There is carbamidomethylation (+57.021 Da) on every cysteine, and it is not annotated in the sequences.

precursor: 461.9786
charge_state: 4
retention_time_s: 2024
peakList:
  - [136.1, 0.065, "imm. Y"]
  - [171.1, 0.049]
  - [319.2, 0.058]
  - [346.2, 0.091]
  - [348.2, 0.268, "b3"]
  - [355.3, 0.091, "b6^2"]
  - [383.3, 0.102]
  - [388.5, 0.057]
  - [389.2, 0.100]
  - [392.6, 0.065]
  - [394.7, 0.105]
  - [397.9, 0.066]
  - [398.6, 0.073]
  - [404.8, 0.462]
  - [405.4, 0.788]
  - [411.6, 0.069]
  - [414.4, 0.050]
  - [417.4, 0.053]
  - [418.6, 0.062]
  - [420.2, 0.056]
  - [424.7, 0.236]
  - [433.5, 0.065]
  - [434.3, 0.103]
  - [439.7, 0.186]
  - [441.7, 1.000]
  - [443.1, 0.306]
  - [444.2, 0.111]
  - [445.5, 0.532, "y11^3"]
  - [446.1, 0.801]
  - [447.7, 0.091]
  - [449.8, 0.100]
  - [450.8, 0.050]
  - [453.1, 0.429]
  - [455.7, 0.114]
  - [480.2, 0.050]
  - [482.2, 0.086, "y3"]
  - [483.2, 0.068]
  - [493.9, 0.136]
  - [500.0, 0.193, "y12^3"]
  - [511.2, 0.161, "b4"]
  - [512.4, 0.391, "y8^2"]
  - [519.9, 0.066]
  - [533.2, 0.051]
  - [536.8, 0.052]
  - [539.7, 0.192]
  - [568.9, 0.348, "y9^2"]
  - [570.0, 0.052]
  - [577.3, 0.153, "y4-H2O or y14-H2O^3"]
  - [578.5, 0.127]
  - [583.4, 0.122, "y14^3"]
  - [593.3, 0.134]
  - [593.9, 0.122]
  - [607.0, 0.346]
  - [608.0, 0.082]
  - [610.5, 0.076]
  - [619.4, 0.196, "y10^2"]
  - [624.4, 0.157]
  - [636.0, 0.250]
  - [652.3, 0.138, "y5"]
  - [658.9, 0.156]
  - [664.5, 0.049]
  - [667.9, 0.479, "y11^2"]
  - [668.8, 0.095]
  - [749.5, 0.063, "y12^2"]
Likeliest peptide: PLHYPTIM[+15.9949]SHGLCFR
Probability correct: 99%
PTMs: oxidation on M8
Elemental formula: C83H125N23O21S2
Calculated monoisotopic mass: 1843.8862 Da
Error: -0.5 ppm
Share of listed intensity explained: 29%
Backbone bonds with an ion: 8 of 14
Order not shown by the fragments: L2-H3, M8-H10, G11-L12, C13-R15

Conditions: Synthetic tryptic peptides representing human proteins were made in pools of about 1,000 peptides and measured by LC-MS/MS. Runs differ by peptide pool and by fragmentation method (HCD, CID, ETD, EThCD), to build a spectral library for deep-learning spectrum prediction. Experimental condition: run type: standard; material: synthetic tryptic peptide pool. Acquisition: CID on Orbitrap Fusion ETD. MS2 resolution: low (0.5 m/z tolerance). No biological sample was used; the peptides were synthesised.